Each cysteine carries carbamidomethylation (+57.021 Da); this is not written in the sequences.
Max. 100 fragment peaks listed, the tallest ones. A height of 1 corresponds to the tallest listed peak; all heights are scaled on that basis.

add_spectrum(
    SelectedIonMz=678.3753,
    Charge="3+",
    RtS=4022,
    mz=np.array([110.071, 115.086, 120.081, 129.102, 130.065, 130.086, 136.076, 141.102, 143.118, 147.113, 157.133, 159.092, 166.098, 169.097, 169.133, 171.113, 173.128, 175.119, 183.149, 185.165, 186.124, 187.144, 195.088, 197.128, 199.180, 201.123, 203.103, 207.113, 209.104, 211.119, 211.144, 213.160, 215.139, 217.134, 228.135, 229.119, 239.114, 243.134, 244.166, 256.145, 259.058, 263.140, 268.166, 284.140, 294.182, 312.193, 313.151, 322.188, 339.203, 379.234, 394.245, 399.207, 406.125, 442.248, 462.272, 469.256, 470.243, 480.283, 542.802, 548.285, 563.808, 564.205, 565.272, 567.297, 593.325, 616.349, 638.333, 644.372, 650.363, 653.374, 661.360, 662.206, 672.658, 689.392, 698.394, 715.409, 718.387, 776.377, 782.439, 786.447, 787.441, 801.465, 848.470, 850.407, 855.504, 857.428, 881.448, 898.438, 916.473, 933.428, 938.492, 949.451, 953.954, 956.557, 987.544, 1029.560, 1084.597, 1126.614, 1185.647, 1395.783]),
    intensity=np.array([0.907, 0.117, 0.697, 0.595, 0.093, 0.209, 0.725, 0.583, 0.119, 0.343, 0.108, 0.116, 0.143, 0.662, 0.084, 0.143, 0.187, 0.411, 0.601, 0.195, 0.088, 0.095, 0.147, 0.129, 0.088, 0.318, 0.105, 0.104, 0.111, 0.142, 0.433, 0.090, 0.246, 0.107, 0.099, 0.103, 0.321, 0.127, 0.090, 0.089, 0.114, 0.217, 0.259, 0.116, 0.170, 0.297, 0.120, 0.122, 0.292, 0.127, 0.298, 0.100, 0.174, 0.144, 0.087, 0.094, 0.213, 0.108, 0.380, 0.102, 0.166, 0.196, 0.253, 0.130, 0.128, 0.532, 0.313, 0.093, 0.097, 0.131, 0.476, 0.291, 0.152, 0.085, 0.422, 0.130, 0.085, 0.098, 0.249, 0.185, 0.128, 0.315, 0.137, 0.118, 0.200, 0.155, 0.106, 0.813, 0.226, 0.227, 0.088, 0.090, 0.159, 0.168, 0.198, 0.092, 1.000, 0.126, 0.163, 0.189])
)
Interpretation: APIGMPAPLTPWGKPAMGLK
Confidence: 0.99
Modifications: none | Elemental formula: C95H153N23O22S2 | Calculated monoisotopic mass: 2032.1002 Da | Precursor mass error: +1.9 ppm | Neutral mass: 2032.104 Da
Assigned peaks:
y_1-H2O	129.102
y_1-NH3	130.086
a_2	141.102
y_1	147.113
immonium W	159.092
b_2	169.097
PIG internal	268.166
PLT-H2O internal	294.182
PLT internal	312.193
b_4	339.203
PAPL internal	379.234
PIGM internal	399.207
a_5	442.248
PWGK internal	469.256
b_5	470.243
PAPLT internal	480.283
y_10(2+)	542.802
b_6	567.297
y_11(2+)	593.325
y_6	616.349
b_7	638.333
y_13-H2O(2+)	689.392
y_13(2+)	698.394
y_15(2+)	782.439
y_8	801.465
b_9	848.470
y_9	987.544
y_10	1084.597
y_11	1185.647
y_13	1395.783

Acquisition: Digestion was done with trypsin. Spectra were acquired by HCD fragmentation; the instrument was Orbitrap Exploris 480.